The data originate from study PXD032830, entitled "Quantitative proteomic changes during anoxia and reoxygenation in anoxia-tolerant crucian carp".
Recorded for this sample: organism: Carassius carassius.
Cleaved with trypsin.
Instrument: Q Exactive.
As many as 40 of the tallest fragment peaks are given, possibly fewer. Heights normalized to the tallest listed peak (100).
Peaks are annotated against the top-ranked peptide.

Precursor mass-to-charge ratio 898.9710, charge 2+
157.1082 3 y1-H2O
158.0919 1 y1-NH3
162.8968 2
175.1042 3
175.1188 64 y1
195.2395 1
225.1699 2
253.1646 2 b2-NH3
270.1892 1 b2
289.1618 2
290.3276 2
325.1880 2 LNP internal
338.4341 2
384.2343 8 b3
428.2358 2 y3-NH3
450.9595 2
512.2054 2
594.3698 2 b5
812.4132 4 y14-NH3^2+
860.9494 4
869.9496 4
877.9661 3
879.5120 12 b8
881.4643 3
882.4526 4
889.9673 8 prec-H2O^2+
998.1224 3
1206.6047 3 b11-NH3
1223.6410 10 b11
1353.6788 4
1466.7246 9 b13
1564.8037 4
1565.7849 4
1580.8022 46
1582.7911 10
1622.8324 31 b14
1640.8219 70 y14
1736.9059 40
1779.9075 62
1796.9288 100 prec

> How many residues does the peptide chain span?
15 residues in total.

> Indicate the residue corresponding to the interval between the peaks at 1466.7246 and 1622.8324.
The interval measures 156.1078 and matches arginine (R), residue mass 156.1011.

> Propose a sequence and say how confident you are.
RLNPIGVENTEENRR (confidence 99%)

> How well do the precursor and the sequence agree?
Calc. m/z 898.9717, error -0.8 ppm.

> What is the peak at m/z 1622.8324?
That's b14 at m/z 1622.8324, in other words the first 14 residues (RLNPIGVENTEENR), charge 1+.